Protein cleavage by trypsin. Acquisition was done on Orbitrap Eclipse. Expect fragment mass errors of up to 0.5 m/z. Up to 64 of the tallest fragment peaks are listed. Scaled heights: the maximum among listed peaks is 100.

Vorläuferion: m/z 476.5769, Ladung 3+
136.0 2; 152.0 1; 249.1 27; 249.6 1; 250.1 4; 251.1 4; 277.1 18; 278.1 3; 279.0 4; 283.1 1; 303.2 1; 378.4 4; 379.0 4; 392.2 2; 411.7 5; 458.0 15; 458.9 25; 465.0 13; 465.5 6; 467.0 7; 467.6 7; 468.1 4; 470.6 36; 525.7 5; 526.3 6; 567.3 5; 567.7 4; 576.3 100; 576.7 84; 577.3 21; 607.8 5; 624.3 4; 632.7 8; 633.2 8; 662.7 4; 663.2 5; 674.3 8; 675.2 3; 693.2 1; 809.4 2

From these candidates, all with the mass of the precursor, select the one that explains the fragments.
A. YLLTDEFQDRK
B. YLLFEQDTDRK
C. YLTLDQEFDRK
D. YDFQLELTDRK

C - YLTLDQEFDRK. Totals of matched b and y ions: 7 for A, 5 for B, 9 for C and 4 for D.

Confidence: 99%
Ion assignments:
* 303.2 = y2
* 411.7 = y6^2
* 525.7 = y8^2
* 576.3 = y9^2
* 633.2 = y10^2
* 277.1 = b2
* 249.1 = a2
* 470.6 = prec-18^3